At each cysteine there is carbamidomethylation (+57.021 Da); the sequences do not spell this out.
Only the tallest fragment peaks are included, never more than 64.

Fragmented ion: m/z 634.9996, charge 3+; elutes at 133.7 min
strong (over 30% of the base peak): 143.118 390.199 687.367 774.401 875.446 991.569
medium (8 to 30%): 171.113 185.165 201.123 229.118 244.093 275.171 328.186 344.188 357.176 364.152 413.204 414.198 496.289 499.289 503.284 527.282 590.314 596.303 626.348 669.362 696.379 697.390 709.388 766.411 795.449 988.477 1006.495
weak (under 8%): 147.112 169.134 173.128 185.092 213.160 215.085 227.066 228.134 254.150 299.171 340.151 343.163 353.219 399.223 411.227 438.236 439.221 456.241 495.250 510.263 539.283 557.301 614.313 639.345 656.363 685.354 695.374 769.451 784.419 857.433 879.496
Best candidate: AVQDLVASLMTSPSIN(+0.98)GAK [very strong, 99%]
Elemental formula: C81H139N21O29S
Theoretical neutral mass: 1901.9768 Da
Explained intensity: 78%
Cleavages seen: 16 of 18
Taxon: Bdellovibrio bacteriovorus
Observed mass: 1901.977 Da
Order taken from the database: A1-V2, G17-A18
Assigned peaks: a2 143.118, y1 147.112, b2 171.113, int SP 185.092, int LV-CO 185.165, y2-NH3 201.123, int LV 213.160, int VQ 228.134, int DL 229.118, int QD 244.093, y3 275.171, b3 299.171, int DLV 328.186, int VQD 343.163, y7^2 344.188, int QDL 357.176, y4 390.199, int DLVA 399.223, int PSIN(+0.98) 413.204, b4 414.198, int VQDL 456.241, a5 499.289, y5 503.284, b5 527.282, y6 590.314, b6 626.348, y7-H2O 669.362, y7 687.367, b7 697.390, b8-H2O 766.411, y8 774.401, b8 784.419, y9-H2O 857.433, y9 875.446, b9-H2O 879.496, y10-H2O 988.477, y10 1006.495

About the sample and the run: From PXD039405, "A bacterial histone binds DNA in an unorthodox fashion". Sample conditions: organism: Bdellovibrio bacteriovorus; material: cells; extract: whole cell extract; method: Q Exactive, HCD, 120 min gradient. Peptides were produced with trypsin as the protease. The peptide ions were fragmented by HCD.